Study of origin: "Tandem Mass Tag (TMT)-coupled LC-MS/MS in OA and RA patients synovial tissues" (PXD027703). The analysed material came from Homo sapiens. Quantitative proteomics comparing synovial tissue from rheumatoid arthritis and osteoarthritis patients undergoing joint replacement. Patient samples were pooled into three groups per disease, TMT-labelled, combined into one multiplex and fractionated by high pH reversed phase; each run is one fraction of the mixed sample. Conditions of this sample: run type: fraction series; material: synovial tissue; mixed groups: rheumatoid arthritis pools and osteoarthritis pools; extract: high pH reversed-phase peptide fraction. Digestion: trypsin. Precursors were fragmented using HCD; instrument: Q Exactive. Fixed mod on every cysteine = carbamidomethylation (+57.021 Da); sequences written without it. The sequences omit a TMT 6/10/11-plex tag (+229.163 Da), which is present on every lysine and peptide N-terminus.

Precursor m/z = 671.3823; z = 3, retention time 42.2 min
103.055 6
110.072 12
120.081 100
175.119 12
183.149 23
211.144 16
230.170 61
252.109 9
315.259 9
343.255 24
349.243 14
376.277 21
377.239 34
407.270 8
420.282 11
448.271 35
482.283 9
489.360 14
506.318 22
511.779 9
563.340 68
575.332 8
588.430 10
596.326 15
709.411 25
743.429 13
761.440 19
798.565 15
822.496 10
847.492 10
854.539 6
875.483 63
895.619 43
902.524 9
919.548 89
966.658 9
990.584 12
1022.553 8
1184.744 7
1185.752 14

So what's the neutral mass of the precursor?
Taking the proton mass 1.00728 off the m/z and then multiplying by 3 gives 2011.125 Da.

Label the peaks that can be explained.
H immonium: 110.072
F immonium: 120.081
y1: 175.119
PI-28 internal: 183.149
PI internal: 211.144
cleaved tag: 230.170
NH internal: 252.109
a1: 315.259
b1: 343.255
y4: 482.283
b2: 506.318
b3: 563.340
PIINH internal: 575.332
y5: 596.326
y6: 709.411
b5-18: 743.429
b5: 761.440
y7: 822.496
a6: 847.492
b6: 875.483
y8-17: 902.524
y8: 919.548
y9: 990.584
b7: 1022.553

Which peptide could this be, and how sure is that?
LYGPTNFAPIINHVAR (very strong, 99%)
Probably co-isolated: FAPPLVIK (2+, m/z 671.95): y1 376.277, y2 489.360, y3 588.430, y5 798.565, b6 854.539, y6 895.619, y7 966.658